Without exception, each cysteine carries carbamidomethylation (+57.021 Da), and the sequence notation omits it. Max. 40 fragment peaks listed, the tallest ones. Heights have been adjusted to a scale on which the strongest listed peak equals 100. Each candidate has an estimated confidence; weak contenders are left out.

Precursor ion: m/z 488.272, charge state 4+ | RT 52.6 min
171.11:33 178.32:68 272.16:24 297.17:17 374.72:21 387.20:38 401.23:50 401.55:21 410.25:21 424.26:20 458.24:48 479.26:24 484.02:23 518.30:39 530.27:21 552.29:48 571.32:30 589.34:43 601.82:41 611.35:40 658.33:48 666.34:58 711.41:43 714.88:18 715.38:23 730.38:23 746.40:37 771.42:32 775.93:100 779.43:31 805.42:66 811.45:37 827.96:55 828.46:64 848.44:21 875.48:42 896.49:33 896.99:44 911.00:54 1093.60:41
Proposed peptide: AAHILIEVNDKVTEAQAK
Reliability: confident, 99%
Modified residues: none
Chemical formula: C85H144N24O28
Calculated monoisotopic mass: 1949.0582 Da
Backbone bonds with an ion: 14 of 17
Observed mass: 1949.059 Da
Ions assigned:
- c3, 297.17
- b7++, 374.72
- z4, 401.23
- y11+++, 401.55
- c4, 410.25
- b8++, 424.26
- parent-NH3++++, 484.02
- z5, 530.27
- y10++, 552.29
- y11++, 601.82
- c11++, 611.35
- z12++, 658.33
- y12++, 666.34
- c13++, 711.41
- z13++, 714.88
- z13++ isotope, 715.38
- z7, 730.38
- y7, 746.40
- z14++, 771.42
- c14++, 775.93
- y14++, 779.43
- c15++, 811.45
- z15++, 827.96
- z15++ isotope, 828.46
- c16++, 875.48
- z16++, 896.49
- z16++ isotope, 896.99
- c17++, 911.00
- c10, 1093.60

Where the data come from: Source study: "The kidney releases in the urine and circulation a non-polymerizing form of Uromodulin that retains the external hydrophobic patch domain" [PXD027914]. The sample: organism: Homo sapiens; method: Orbitrap Fusion Lumos, trypsin digest, EThcD. The peptides come from proteins digested with trypsin. Fragmented by EThcD.